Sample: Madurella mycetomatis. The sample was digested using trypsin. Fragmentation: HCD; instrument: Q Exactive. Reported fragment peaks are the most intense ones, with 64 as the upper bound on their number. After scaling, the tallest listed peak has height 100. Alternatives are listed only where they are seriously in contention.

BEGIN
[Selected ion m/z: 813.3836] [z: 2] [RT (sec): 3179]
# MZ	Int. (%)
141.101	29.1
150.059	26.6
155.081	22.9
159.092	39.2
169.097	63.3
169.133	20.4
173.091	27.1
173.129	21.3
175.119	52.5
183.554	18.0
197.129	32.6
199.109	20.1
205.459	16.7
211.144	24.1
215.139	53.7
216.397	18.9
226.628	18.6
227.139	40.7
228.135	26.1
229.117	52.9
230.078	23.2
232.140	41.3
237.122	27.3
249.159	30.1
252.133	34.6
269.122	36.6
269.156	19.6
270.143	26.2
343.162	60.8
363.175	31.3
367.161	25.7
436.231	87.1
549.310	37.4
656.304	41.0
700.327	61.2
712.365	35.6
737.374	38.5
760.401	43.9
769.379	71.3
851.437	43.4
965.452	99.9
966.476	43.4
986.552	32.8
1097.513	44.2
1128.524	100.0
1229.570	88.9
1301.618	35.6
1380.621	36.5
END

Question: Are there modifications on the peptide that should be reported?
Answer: The answer is no.

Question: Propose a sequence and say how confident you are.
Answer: LDPATYNNGMIGGFR
Reliability: 0.90

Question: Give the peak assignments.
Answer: {"y1": 175.119, "y4": 436.231, "y5": 549.310, "y7": 737.374, "y9": 965.452, "y10": 1128.524, "y11": 1229.570, "b2": 229.117, "int IGG": 228.135, "int PAT-H2O": 252.133, "int PAT": 270.143}

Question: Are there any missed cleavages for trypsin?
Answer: No missed sites.